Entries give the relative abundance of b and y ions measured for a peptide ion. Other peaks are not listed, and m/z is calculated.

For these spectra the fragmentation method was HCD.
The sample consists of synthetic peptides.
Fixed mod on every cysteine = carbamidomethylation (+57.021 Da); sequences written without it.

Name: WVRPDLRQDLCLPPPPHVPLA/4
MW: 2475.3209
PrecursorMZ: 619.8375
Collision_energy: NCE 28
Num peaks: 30
203.139 2 y2
300.192 21 y3
389.540 3 b9³⁺
399.260 2 y4
414.242 5 y8²⁺
427.235 3 b10³⁺
442.256 1 b3
462.264 1 b7²⁺
462.769 30 y9²⁺
480.579 2 b11³⁺
518.273 1 b12³⁺
536.319 1 y5
550.624 2 b13³⁺
582.975 1 b14³⁺
583.807 19 b9²⁺
633.372 4 y6
640.349 40 b10²⁺
654.336 12 b5
679.031 1 y18³⁺
693.363 4 b17³⁺
720.364 100 b11²⁺
726.386 3 b18³⁺
730.425 29 y7
776.906 99 b12²⁺
777.411 87 y14²⁺
825.433 3 b13²⁺
827.477 36 y8
873.959 1 b14²⁺
924.530 38 y9
1039.541 1 b17²⁺

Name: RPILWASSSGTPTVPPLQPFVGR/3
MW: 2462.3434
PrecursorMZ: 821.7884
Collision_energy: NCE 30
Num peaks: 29
175.119 2 y1
232.140 2 y2
367.245 2 b3
457.266 5 y8²⁺
480.329 3 b4
499.775 1 b9²⁺
505.793 76 y9²⁺
575.330 15 y5
578.809 7 b11²⁺
654.377 2 y12²⁺
666.409 4 b5
677.859 2 b13²⁺
703.389 4 y6
727.394 1 b14²⁺
737.446 5 b6
816.473 3 y7
824.478 4 b7
911.510 4 b8
913.525 15 y8
993.544 3 b19²⁺
998.542 5 b9
1010.578 100 y9
1055.563 8 b10
1109.647 2 y10
1156.611 26 b11
1210.694 2 y11
1307.747 6 y12
1354.711 3 b13
1453.780 11 b14

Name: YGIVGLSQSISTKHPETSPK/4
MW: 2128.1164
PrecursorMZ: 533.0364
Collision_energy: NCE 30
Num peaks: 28
147.113 37 y1
221.092 40 b2
244.166 19 y2
329.674 17 y6²⁺
334.176 35 b3
408.891 11 y11³⁺
433.245 9 b4
490.266 19 b5
509.598 20 y14³⁺
512.775 9 y9²⁺
547.293 12 y15³⁺
556.291 54 y10²⁺
566.300 63 y16³⁺
566.633 59 b16³⁺
599.323 100 y17³⁺
600.316 17 b17³⁺
612.833 37 y11²⁺
637.018 13 y18³⁺
656.025 27 y19³⁺
656.349 90 y12²⁺
658.341 35 y6
720.378 23 y13²⁺
763.894 82 y14²⁺
795.400 23 y7
820.436 21 y15²⁺
848.947 73 y16²⁺
849.446 57 b16²⁺
898.481 27 y17²⁺

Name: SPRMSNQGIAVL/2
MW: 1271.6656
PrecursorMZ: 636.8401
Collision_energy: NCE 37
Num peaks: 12
132.102 8 y1
231.170 16 y2
401.187 9 b7²⁺
429.698 23 b8²⁺
472.234 11 b4
486.240 3 b9²⁺
673.309 10 b6
801.367 10 b7
858.389 100 b8
971.473 24 b9
1042.510 41 b10
1141.578 4 b11

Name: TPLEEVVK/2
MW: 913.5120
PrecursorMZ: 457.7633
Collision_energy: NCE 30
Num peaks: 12
147.113 24 y1
199.108 11 b2
246.181 5 y2
345.250 2 y3
358.713 3 y6²⁺
407.239 100 y7²⁺
474.292 6 y4
570.277 3 b5
603.335 20 y5
669.345 4 b6
716.419 35 y6
813.472 16 y7

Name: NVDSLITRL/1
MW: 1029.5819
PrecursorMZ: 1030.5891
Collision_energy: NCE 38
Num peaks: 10
214.119 53 b2
288.203 8 y2
329.146 24 b3
389.251 13 y3
416.178 49 b4
502.335 9 y4
529.262 8 b5
642.346 6 b6
702.451 100 y6
899.495 9 b8

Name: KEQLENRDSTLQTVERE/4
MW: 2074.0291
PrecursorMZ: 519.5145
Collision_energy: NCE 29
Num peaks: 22
148.060 23 y1
258.145 2 b2
266.640 5 y4²⁺
304.162 9 y2
314.669 1 b5²⁺
317.164 3 y5²⁺
381.193 3 y6²⁺
386.203 4 b3
401.198 2 b10³⁺
433.204 42 y3
507.254 6 b8²⁺
515.262 42 b13³⁺
532.273 34 y4
550.770 10 b9²⁺
589.288 3 y10²⁺
601.294 100 b10²⁺
633.320 67 y5
657.836 57 b11²⁺
721.865 19 b12²⁺
761.379 11 y6
772.389 4 b13²⁺
1201.581 1 b10

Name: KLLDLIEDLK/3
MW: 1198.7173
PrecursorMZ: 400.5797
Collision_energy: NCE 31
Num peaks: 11
147.113 46 y1
242.186 16 b2
260.197 90 y2
309.179 2 y5²⁺
355.270 19 b3
375.224 23 y3
470.297 67 b4
504.266 100 y4
583.381 84 b5
617.350 36 y5
696.465 2 b6

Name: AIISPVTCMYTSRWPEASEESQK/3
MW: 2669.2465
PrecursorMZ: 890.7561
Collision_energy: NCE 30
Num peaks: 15
147.113 18 y1
185.128 100 b2
298.213 43 b3
362.203 26 y3
385.245 25 b4
491.246 14 y4
620.289 12 y5
849.392 23 y14²⁺
914.912 23 y15²⁺
994.927 29 y16²⁺
1004.453 31 y9
1045.451 75 y17²⁺
1094.985 17 y18²⁺
1187.028 34 y20²⁺
1243.570 17 y21²⁺

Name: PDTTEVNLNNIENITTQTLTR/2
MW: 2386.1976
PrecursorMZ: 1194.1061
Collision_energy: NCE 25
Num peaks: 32
175.119 20 y1
213.087 6 b2
276.167 20 y2
314.135 15 b3
389.251 16 y3
415.182 9 b4
490.298 41 y4
544.225 41 b5
618.357 26 y5
643.293 53 b6
719.405 36 y6
757.336 23 b7
820.452 100 y7
870.420 36 b8
933.536 20 y8
984.463 14 b9
987.019 4 y17²⁺
1047.579 38 y9
1088.066 5 y19²⁺
1098.506 12 b10
1176.622 99 y10
1211.590 23 b11
1289.706 28 y11
1340.633 8 b12
1403.749 39 y12
1454.676 5 b13
1517.792 64 y13
1567.760 16 b14
1630.876 24 y14
1668.807 5 b15
1744.919 37 y15
1843.987 7 y16

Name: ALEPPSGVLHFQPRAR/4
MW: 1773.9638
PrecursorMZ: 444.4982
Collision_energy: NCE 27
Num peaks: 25
175.119 1 y1
185.128 19 b2
246.156 1 y2
250.159 1 y4²⁺
304.503 1 y7³⁺
314.171 3 b3
314.188 1 y5²⁺
342.198 3 y8³⁺
375.221 1 y9³⁺
387.722 4 y6²⁺
394.228 1 y10³⁺
423.239 4 y11³⁺
455.590 51 y12³⁺
456.252 17 y7²⁺
487.941 100 y13³⁺
499.310 1 y4
508.277 1 b5
512.794 9 y8²⁺
562.328 3 y9²⁺
590.839 9 y10²⁺
627.369 1 y5
634.355 19 y11²⁺
682.881 52 y12²⁺
731.407 1 y13²⁺
774.437 1 y6

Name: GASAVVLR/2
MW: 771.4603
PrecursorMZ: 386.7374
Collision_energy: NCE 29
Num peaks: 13
129.066 25 b2
175.119 21 y1
216.098 13 b3
243.674 7 y4²⁺
279.192 1 y5²⁺
287.135 7 b4
288.203 18 y2
322.708 2 y6²⁺
386.203 2 b5
387.271 88 y3
486.340 100 y4
557.377 42 y5
644.409 75 y6

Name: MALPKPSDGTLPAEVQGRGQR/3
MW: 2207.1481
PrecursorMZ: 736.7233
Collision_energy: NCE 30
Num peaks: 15
175.119 4 y1
203.085 19 b2
316.169 7 b3
400.728 4 y7²⁺
549.294 4 y10²⁺
684.871 19 y13²⁺
704.861 5 b14²⁺
742.384 3 y14²⁺
785.900 6 y15²⁺
834.427 100 y16²⁺
840.428 4 b8
898.474 10 y17²⁺
947.000 51 y18²⁺
1000.528 2 y9
1003.543 2 y19²⁺